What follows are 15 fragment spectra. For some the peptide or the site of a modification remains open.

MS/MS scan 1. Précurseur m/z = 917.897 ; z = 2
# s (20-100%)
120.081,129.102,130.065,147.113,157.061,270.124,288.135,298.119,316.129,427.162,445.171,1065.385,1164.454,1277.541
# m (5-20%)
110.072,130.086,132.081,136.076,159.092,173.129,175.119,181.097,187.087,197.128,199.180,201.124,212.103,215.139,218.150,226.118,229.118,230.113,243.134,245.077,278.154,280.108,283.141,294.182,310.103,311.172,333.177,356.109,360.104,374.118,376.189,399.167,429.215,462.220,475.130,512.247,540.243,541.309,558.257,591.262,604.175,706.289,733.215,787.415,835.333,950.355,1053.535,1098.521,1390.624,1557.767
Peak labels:
| m/z | ion |
|---|---|
| 147.11 | y1 |
| 218.15 | y2 |
| 333.18 | y3 |
| 462.22 | y4 |
| 591.26 | y5 |
| 706.29 | y6 |
| 835.33 | y7 |
| 950.36 | y8 |
| 1065.39 | y9 |
| 1164.45 | y10 |
| 1277.54 | y11 |
| 1390.62 | y12 |
| 316.13 | b2 |
| 445.17 | b3 |
| 558.26 | b4 |
| 129.10 | y1-H2O |
| 130.09 | y1-NH3 |
| 201.12 | y2-NH3 |
| 298.12 | b2-H2O |
| 427.16 | b3-H2O |
| 540.24 | b4-H2O |
| 288.14 | a2 |
| 215.14 | int. EL-CO |
| 243.13 | int. EL |
| 245.08 | int. DE |
| 356.11 | int. EDE-H2O |
| 360.10 | int. DDE |
| 374.12 | int. EDE |
| 429.22 | int. WEL |
| 475.13 | int. DDED |
| 159.09 | immonium W |
Potential peptides:
1) EWELIVDDEDEEDAK (near certain)
PTMs: none; Chemical formula: C78H115N17O34; Bonds covered: 13 of 14

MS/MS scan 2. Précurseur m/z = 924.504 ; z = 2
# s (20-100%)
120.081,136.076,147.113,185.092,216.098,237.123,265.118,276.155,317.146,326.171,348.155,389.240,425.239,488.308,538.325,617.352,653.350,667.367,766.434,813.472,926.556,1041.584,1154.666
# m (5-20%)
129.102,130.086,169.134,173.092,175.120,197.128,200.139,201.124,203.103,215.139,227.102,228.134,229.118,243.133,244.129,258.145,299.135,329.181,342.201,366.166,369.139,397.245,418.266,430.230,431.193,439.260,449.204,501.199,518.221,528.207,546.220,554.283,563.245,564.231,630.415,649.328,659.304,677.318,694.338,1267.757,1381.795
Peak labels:
| m/z | ion |
|---|---|
| 147.11 | y1 |
| 276.16 | y2 |
| 389.24 | y3 |
| 488.31 | y4 |
| 617.35 | y5 |
| 813.47 | y7 |
| 926.56 | y8 |
| 1041.58 | y9 |
| 1154.67 | y10 |
| 1267.76 | y11 |
| 1381.80 | y12 |
| 265.12 | b2 |
| 366.17 | b3 |
| 694.34 | b6 |
| 129.10 | y1-H2O |
| 130.09 | y1-NH3 |
| 258.15 | y2-H2O |
| 348.16 | b3-H2O |
| 449.20 | b4-H2O |
| 563.25 | b5-H2O |
| 564.23 | b5-NH3 |
| 677.32 | b6-NH3 |
| 237.12 | a2 |
| 169.13 | int. PV-CO |
| 185.09 | int. TT-H2O |
| 197.13 | int. PV |
| 200.14 | int. NI-CO |
| 201.12 | int. LD-CO |
| 203.10 | int. TT |
| 215.14 | int. IE-CO |
| 216.10 | int. TN |
| 228.13 | int. NI |
| 229.12 | int. LD |
| 243.13 | int. IE |
| 299.14 | int. TTN-H2O |
| 317.15 | int. TTN |
| 326.17 | int. DLP |
| 329.18 | int. TNI |
| 342.20 | int. ILD |
| 425.24 | int. DLPV |
| 430.23 | int. TTNI |
| 538.33 | int. PVEVI |
| 667.37 | int. PVEVIE |
| 136.08 | immonium Y |
Potential peptides:
1) TYTTNILDLPVEVIEK (toss-up)
2) TYTTNLLDLPVEVIEK (toss-up)
Leucine and isoleucine cannot be told apart here.

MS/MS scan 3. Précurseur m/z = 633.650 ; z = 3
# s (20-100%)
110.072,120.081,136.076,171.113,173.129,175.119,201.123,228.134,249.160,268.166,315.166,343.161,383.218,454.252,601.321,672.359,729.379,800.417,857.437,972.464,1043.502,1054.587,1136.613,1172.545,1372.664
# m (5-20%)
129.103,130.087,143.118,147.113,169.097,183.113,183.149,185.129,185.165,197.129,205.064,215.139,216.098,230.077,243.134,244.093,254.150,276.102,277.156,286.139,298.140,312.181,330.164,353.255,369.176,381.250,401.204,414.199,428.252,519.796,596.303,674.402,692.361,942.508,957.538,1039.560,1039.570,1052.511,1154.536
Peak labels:
| m/z | ion |
|---|---|
| 175.12 | y1 |
| 312.18 | y2 |
| 383.22 | y3 |
| 454.25 | y4 |
| 601.32 | y5 |
| 672.36 | y6 |
| 729.38 | y7 |
| 800.42 | y8 |
| 857.44 | y9 |
| 972.46 | y10 |
| 1043.50 | y11 |
| 1172.55 | y12 |
| 1372.66 | y14 |
| 171.11 | b2 |
| 228.13 | b3 |
| 343.16 | b4 |
| 1154.54 | y12-H2O |
| 596.30 | b7-H2O |
| 143.12 | a2 |
| 315.17 | a4 |
| 173.13 | int. SL-CO |
| 183.11 | int. SL-H2O |
| 185.13 | int. LA |
| 201.12 | int. SL |
| 215.14 | int. LE-CO |
| 230.08 | int. GGD |
| 243.13 | int. LE |
| 244.09 | int. ADG |
| 286.14 | int. GDL |
| 330.16 | int. SLE |
| 401.20 | int. ASLE |
| 110.07 | immonium H |
| 120.08 | immonium F |
Potential peptides:
1) LGGDLASLEADGAGAFAAHR (near certain)
PTMs: none; Chemical formula: C81H127N25O28; Bonds covered: 16 of 19

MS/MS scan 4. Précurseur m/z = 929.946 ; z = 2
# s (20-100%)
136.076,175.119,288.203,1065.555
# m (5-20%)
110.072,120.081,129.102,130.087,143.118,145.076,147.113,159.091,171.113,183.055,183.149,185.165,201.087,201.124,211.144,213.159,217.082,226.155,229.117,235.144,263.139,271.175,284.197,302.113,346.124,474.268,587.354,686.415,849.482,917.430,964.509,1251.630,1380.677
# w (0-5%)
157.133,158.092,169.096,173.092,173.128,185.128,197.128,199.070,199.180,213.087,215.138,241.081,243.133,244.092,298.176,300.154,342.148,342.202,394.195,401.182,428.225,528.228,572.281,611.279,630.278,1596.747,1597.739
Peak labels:
| m/z | ion |
|---|---|
| 175.12 | y1 |
| 288.20 | y2 |
| 474.27 | y4 |
| 587.35 | y5 |
| 686.42 | y6 |
| 849.48 | y7 |
| 964.51 | y8 |
| 1065.56 | y9 |
| 1251.63 | y10 |
| 1380.68 | y11 |
| 1596.75 | y13 |
| 263.14 | b2 |
| 158.09 | y1-NH3 |
| 271.18 | y2-NH3 |
| 235.14 | a2 |
| 143.12 | int. IG-CO |
| 171.11 | int. IG |
| 185.17 | int. VI-CO |
| 199.07 | int. SE-H2O |
| 213.16 | int. VI |
| 215.14 | int. EL-CO |
| 217.08 | int. SE |
| 243.13 | int. EL |
| 300.15 | int. IGE |
| 346.12 | int. SEE |
| 136.08 | immonium Y |
| 159.09 | immonium W |
| 1597.74 | y13 M+1 |
Potential peptides:
1) VYSEEWTDYVIGELR (near certain)
PTMs: none; Chemical formula: C85H123N19O28; Bonds covered: 11 of 14

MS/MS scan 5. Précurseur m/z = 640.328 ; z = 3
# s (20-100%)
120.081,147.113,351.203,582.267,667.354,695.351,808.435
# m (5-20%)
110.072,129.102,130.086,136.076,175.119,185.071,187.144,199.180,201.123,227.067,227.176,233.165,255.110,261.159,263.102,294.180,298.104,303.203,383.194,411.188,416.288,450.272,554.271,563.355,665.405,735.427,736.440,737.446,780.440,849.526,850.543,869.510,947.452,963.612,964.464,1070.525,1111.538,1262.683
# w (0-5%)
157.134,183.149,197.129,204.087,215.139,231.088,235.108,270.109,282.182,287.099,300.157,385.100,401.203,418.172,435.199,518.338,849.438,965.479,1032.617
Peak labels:
| m/z | ion |
|---|---|
| 147.11 | y1 |
| 294.18 | y2 |
| 351.20 | y3 |
| 450.27 | y4 |
| 563.36 | y5 |
| 282.18 | y5(2+) |
| 849.44 | y8 |
| 964.46 | y9 |
| 1111.54 | y10 |
| 435.20 | b3 |
| 582.27 | b4 |
| 695.35 | b5 |
| 808.44 | b6 |
| 1070.53 | b8 |
| 129.10 | y1-H2O |
| 130.09 | y1-NH3 |
| 947.45 | y9-NH3 |
| 255.11 | b2-NH3 |
| 418.17 | b3-NH3 |
| 554.27 | a4 |
| 667.35 | a5 |
| 780.44 | a6 |
| 199.18 | int. IL-CO |
| 227.18 | int. IL |
| 233.17 | int. FI-CO |
| 235.11 | int. FD-CO |
| 261.16 | int. FI |
| 263.10 | int. FD |
| 287.10 | int. DNG |
| 120.08 | immonium F |
| 136.08 | immonium Y |
Potential peptides:
1) DRYFILFDNGDLVGFK (near certain)
PTMs: none; Chemical formula: C91H131N21O25; Bonds covered: 11 of 15

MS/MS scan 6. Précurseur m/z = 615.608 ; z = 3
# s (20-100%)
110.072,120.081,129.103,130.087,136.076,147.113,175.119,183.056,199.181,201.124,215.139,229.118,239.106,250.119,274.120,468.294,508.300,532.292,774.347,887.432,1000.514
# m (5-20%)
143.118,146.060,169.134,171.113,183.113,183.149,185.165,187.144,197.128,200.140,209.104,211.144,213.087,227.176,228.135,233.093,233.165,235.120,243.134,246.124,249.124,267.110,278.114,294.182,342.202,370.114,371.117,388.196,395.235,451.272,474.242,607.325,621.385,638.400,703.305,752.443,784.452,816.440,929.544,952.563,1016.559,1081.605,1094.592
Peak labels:
| m/z | ion |
|---|---|
| 175.12 | y1 |
| 508.30 | y4 |
| 621.39 | y5 |
| 784.45 | y6 |
| 249.12 | a2 |
| 110.07 | immonium H |
| 120.08 | immonium F |
| 136.08 | immonium Y |
Potential peptides:
1) FESM(+15.99)C(+57.02)DFQYLPVHR (very likely)
PTMs: oxidation on M4 and carbamidomethylation on C5; Chemical formula: C82H117N21O24S2; Bonds covered: 4 of 13

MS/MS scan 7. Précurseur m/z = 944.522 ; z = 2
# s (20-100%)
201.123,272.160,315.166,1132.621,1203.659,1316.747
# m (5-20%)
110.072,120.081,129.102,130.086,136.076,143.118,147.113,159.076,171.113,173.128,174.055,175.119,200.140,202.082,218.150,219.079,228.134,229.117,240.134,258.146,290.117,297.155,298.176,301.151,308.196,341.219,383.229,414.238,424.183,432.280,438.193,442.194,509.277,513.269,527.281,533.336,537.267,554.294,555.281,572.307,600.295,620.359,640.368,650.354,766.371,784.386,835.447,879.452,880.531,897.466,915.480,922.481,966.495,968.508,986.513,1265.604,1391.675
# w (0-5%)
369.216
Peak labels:
| m/z | ion |
|---|---|
| 147.11 | y1 |
| 218.15 | y2 |
| 432.28 | y4 |
| 533.34 | y5 |
| 620.36 | y6 |
| 835.45 | y8 |
| 922.48 | y9 |
| 1132.62 | y11 |
| 1203.66 | y12 |
| 1316.75 | y13 |
| 159.08 | b2 |
| 258.15 | b3 |
| 572.31 | b6 |
| 129.10 | y1-H2O |
| 130.09 | y1-NH3 |
| 200.14 | y2-H2O |
| 201.12 | y2-NH3 |
| 509.28 | y10-H2O(2+) |
| 650.35 | y13-NH3(2+) |
| 240.13 | b3-H2O |
| 442.19 | b5-NH3 |
| 554.29 | b6-H2O |
| 555.28 | b6-NH3 |
| 202.08 | int. SN |
| 228.13 | int. NL |
| 297.16 | int. SNL-H2O |
| 298.18 | int. PLS |
| 301.15 | int. VSN |
| 315.17 | int. SNL |
| 341.22 | int. NLI |
| 369.22 | int. APLS |
| 414.24 | int. VSNL |
| 513.27 | int. PLSSQ |
| 600.30 | int. PLSSQS |
Potential peptides:
1) GTVSNLIAPLSSQSTTLAK (near certain)
PTMs: none; Chemical formula: C81H142N22O29; Bonds covered: 12 of 18

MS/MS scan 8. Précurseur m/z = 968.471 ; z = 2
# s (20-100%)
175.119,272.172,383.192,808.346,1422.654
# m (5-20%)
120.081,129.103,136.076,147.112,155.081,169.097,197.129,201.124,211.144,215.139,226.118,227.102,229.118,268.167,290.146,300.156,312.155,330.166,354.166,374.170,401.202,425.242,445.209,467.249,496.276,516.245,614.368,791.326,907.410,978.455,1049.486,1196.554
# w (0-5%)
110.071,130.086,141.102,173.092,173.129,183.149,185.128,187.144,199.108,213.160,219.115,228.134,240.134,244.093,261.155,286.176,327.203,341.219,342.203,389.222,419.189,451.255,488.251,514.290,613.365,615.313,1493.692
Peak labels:
| m/z | ion |
|---|---|
| 175.12 | y1 |
| 290.15 | y2 |
| 419.19 | y3 |
| 808.35 | y6 |
| 907.41 | y7 |
| 978.46 | y8 |
| 1049.49 | y9 |
| 1196.55 | y10 |
| 1422.65 | y12 |
| 1493.69 | y13 |
| 229.12 | b2 |
| 342.20 | b3 |
| 514.29 | b5 |
| 791.33 | y6-NH3 |
| 516.25 | y9-H2O(2+) |
| 425.24 | b4-H2O |
| 496.28 | b5-H2O |
| 201.12 | a2 |
| 141.10 | int. AP-CO |
| 155.08 | int. TA-H2O |
| 169.10 | int. AP |
| 173.09 | int. TA |
| 187.14 | int. LT-CO |
| 197.13 | int. VP |
| 199.11 | int. PE-CO |
| 215.14 | int. LT |
| 219.12 | int. FA |
| 227.10 | int. PE |
| 268.17 | int. AVP |
| 286.18 | int. LTA |
| 312.16 | int. DLT-H2O |
| 330.17 | int. DLT |
| 374.17 | int. PEF |
| 389.22 | int. FAAV |
| 401.20 | int. DLTA |
| 445.21 | int. APEF |
| 615.31 | int. PEFAAV |
| 120.08 | immonium F |
| 136.08 | immonium Y |
Potential peptides:
1) LDLTAPEFAAVPYEEDR (near certain)
PTMs: none; Chemical formula: C87H130N20O30; Bonds covered: 12 of 16

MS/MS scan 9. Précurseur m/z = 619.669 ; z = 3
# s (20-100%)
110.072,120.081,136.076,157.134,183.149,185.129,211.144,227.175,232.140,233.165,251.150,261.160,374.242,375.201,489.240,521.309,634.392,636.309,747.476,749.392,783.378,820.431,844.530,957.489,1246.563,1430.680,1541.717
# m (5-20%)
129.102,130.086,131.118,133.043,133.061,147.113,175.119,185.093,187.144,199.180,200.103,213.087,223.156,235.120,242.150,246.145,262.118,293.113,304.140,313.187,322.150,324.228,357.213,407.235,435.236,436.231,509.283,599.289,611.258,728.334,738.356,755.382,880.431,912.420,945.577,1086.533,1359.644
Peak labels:
| m/z | ion |
|---|---|
| 147.11 | y1 |
| 374.24 | y3 |
| 521.31 | y4 |
| 261.16 | y4(2+) |
| 634.39 | y5 |
| 747.48 | y6 |
| 844.53 | y7 |
| 945.58 | y8 |
| 185.09 | b2 |
| 322.15 | b3 |
| 435.24 | b4 |
| 783.38 | b7 |
| 912.42 | b8 |
| 129.10 | y1-H2O |
| 130.09 | y1-NH3 |
| 357.21 | y3-NH3 |
| 304.14 | b3-H2O |
| 755.38 | a7 |
| 183.15 | int. PI-CO |
| 199.18 | int. IL-CO |
| 211.14 | int. PI |
| 223.16 | int. HI-CO |
| 227.18 | int. IL |
| 235.12 | int. PH |
| 251.15 | int. HI |
| 262.12 | int. FN |
| 293.11 | int. YE |
| 324.23 | int. PIL |
| 375.20 | int. LFN |
| 436.23 | int. HIGQ |
| 110.07 | immonium H |
| 120.08 | immonium F |
| 136.08 | immonium Y |
Potential peptides:
1) SPHIGQYETPILFNLK (near certain)
PTMs: none; Chemical formula: C87H133N21O24; Bonds covered: 11 of 15

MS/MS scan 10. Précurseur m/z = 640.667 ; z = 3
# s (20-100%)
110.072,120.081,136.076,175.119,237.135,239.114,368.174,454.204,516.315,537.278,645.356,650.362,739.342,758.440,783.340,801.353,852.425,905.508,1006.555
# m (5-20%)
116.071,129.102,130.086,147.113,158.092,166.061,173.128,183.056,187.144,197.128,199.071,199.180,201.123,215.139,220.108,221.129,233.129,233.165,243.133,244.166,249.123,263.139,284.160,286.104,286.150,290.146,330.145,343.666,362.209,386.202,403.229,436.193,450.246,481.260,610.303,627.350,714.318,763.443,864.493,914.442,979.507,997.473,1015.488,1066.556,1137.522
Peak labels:
| m/z | ion |
|---|---|
| 175.12 | y1 |
| 290.15 | y2 |
| 403.23 | y3 |
| 516.32 | y4 |
| 645.36 | y5 |
| 758.44 | y6 |
| 905.51 | y7 |
| 1006.56 | y8 |
| 239.11 | b2 |
| 454.20 | b4 |
| 714.32 | b6 |
| 801.35 | b7 |
| 914.44 | b8 |
| 1015.49 | b9 |
| 158.09 | y1-NH3 |
| 386.20 | y3-NH3 |
| 627.35 | y5-H2O |
| 436.19 | b4-H2O |
| 783.34 | b7-H2O |
| 997.47 | b9-H2O |
| 173.13 | int. SI-CO |
| 187.14 | int. IT-CO |
| 197.13 | int. IT-H2O |
| 201.12 | int. SI |
| 215.14 | int. IT |
| 221.13 | int. TF-CO |
| 243.13 | int. LE |
| 249.12 | int. TF |
| 362.21 | int. ITF |
| 110.07 | immonium H |
| 120.08 | immonium F |
| 136.08 | immonium Y |
Potential peptides:
1) THSQPYSITFLEILDR (near certain)
PTMs: none; Chemical formula: C87H134N22O27; Bonds covered: 12 of 15; Species: Spodoptera frugiperda

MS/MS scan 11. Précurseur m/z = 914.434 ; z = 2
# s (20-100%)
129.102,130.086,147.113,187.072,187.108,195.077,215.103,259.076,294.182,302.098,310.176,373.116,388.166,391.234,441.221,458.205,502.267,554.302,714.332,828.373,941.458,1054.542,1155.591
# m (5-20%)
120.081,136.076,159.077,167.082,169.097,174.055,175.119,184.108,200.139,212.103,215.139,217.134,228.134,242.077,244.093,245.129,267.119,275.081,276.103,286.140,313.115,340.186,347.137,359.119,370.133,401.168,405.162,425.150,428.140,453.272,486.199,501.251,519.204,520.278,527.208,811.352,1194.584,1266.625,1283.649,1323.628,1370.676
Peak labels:
| m/z | ion |
|---|---|
| 147.11 | y1 |
| 310.18 | y2 |
| 441.22 | y3 |
| 554.30 | y4 |
| 714.33 | y5 |
| 828.37 | y6 |
| 941.46 | y7 |
| 1054.54 | y8 |
| 1155.59 | y9 |
| 1283.65 | y10 |
| 1370.68 | y11 |
| 215.10 | b2 |
| 286.14 | b3 |
| 401.17 | b4 |
| 129.10 | y1-H2O |
| 130.09 | y1-NH3 |
| 811.35 | y6-NH3 |
| 1266.63 | y10-NH3 |
| 527.21 | b6-H2O |
| 187.11 | a2 |
| 159.08 | int. DA-CO |
| 187.07 | int. DA |
| 200.14 | int. LN-CO |
| 215.14 | int. TL |
| 228.13 | int. LN |
| 244.09 | int. ADG |
| 275.08 | int. NC(+57.02) |
| 302.10 | int. DAD |
| 359.12 | int. DADG |
| 388.17 | int. LNC(+57.02) |
| 405.16 | int. C(+57.02)LM |
| 501.25 | int. LLNC(+57.02) |
| 519.20 | int. NC(+57.02)LM |
| 136.08 | immonium Y |
Potential peptides:
1) VDADGSQTLLNC(+57.02)LMYK (near certain)
PTMs: carbamidomethylation on C12; Chemical formula: C77H126N20O27S2; Bonds covered: 14 of 15; Species: Spodoptera frugiperda

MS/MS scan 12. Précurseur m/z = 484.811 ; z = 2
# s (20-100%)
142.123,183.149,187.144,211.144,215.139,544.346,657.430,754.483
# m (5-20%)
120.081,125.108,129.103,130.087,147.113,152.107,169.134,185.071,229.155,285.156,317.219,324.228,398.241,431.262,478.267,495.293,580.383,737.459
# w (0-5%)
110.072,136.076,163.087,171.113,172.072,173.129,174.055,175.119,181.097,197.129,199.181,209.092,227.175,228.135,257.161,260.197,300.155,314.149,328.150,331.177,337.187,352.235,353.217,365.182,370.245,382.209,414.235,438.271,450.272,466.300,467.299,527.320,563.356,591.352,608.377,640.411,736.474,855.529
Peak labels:
| m/z | ion |
|---|---|
| 147.11 | y1 |
| 260.20 | y2 |
| 317.22 | y3 |
| 431.26 | y4 |
| 544.35 | y5 |
| 657.43 | y6 |
| 754.48 | y7 |
| 855.53 | y8 |
| 215.14 | b2 |
| 129.10 | y1-H2O |
| 130.09 | y1-NH3 |
| 414.24 | y4-NH3 |
| 527.32 | y5-NH3 |
| 737.46 | y7-NH3 |
| 197.13 | b2-H2O |
| 187.14 | a2 |
| 171.11 | int. GI |
| 172.07 | int. NG |
| 183.15 | int. PL-CO |
| 199.18 | int. LL-CO |
| 211.14 | int. PL |
| 227.18 | int. LL |
| 228.14 | int. LN |
| 285.16 | int. LNG |
| 324.23 | int. PLL |
| 398.24 | int. LLNG |
| 438.27 | int. PLLN |
| 495.29 | int. PLLNG |
| 608.38 | int. PLLNGI |
Potential peptides:
1) LTPLLNGIK (near certain)
PTMs: none; Chemical formula: C45H81N11O12; Bonds covered: 8 of 8

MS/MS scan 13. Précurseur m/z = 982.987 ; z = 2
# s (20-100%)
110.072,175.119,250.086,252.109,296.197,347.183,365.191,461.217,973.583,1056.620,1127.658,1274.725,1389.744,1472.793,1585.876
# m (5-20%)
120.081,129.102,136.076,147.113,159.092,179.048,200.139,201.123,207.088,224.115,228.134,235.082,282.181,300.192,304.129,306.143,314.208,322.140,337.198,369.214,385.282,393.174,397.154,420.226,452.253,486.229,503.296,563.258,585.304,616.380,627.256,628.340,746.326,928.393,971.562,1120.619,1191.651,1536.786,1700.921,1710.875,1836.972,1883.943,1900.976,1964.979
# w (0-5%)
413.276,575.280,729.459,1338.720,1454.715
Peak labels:
| m/z | ion |
|---|---|
| 175.12 | y1 |
| 503.30 | y4 |
| 616.38 | y5 |
| 729.46 | y6 |
| 973.58 | y8 |
| 1120.62 | y9 |
| 1191.65 | y10 |
| 1338.72 | y11 |
| 252.11 | b2 |
| 365.19 | b3 |
| 627.26 | b5 |
| 1056.62 | y9-CH4SO |
| 1127.66 | y10-CH4SO |
| 1274.73 | y11-CH4SO |
| 1389.74 | y12-CH4SO |
| 1536.79 | y13-CH4SO |
| 235.08 | b2-NH3 |
| 347.18 | b3-H2O |
| 563.26 | b5-CH4SO |
| 928.39 | b8-CH4SO |
| 224.12 | a2 |
| 337.20 | a3 |
| 1964.98 | prec |
| 200.14 | int. NI-CO |
| 201.12 | int. TV |
| 228.13 | int. NI |
| 110.07 | immonium H |
| 120.08 | immonium F |
Potential peptides:
1) HNIM(+15.99)DFAM(+15.99)PFLIQTVR (near certain)
PTMs: oxidation on M4 and oxidation on M8; Chemical formula: C88H137N23O24S2; Bonds covered: 10 of 15

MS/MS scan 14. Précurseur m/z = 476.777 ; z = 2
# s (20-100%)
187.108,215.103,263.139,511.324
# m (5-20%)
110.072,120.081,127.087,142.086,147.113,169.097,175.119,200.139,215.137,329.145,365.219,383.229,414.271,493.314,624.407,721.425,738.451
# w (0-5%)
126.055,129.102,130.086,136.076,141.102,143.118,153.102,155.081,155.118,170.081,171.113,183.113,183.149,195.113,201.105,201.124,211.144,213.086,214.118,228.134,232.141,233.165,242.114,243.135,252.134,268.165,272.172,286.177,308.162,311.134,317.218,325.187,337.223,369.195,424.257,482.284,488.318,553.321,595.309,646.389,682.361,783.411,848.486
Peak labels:
| m/z | ion |
|---|---|
| 147.11 | y1 |
| 317.22 | y3 |
| 414.27 | y4 |
| 511.32 | y5 |
| 624.41 | y6 |
| 738.45 | y7 |
| 215.10 | b2 |
| 329.15 | b3 |
| 129.10 | y1-H2O |
| 130.09 | y1-NH3 |
| 721.43 | y7-NH3 |
| 311.13 | b3-H2O |
| 187.11 | a2 |
| 127.09 | int. PG-CO |
| 143.12 | int. GL-CO |
| 155.08 | int. PG |
| 171.11 | int. GL |
| 183.15 | int. LP-CO |
| 195.11 | int. PP |
| 200.14 | int. NL-CO |
| 211.14 | int. LP |
| 214.12 | int. VN |
| 228.13 | int. NL |
| 252.13 | int. PPG |
| 268.17 | int. PGL |
| 325.19 | int. NLP |
| 365.22 | int. LPPG |
| 424.26 | int. VNLP |
Potential peptides:
1) DVNLPPGLK (near certain)
PTMs: none; Chemical formula: C43H73N11O13; Bonds covered: 6 of 8

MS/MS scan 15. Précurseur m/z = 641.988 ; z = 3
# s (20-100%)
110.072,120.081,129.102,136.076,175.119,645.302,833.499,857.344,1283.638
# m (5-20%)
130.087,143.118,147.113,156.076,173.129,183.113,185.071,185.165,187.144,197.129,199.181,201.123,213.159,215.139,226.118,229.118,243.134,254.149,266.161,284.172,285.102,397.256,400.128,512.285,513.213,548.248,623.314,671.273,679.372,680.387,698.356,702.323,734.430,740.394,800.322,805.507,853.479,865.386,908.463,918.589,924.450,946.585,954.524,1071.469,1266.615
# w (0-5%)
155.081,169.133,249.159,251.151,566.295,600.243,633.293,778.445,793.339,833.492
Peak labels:
| m/z | ion |
|---|---|
| 147.11 | y1 |
| 284.17 | y2 |
| 397.26 | y3 |
| 512.29 | y4 |
| 740.39 | y6 |
| 853.48 | y7 |
| 954.52 | y8 |
| 285.10 | b2 |
| 400.13 | b3 |
| 513.21 | b4 |
| 600.24 | b5 |
| 800.32 | b7 |
| 857.34 | b8 |
| 1071.47 | b10 |
| 1283.64 | b12 |
| 129.10 | y1-H2O |
| 130.09 | y1-NH3 |
| 266.16 | y2-H2O |
| 623.31 | y5-H2O |
| 110.07 | immonium H |
Potential peptides:
1) M(+15.99)HDISAEGITLVEDIHK (near certain)
PTMs: oxidation on M1; Chemical formula: C82H134N22O29S; Bonds covered: 14 of 16

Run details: Species listed for the study: Spodoptera frugiperda and Trichoplusia ni. The protease used was trypsin. Fragment m/z values are singly charged equivalents where a charge could be assigned, and as recorded otherwise.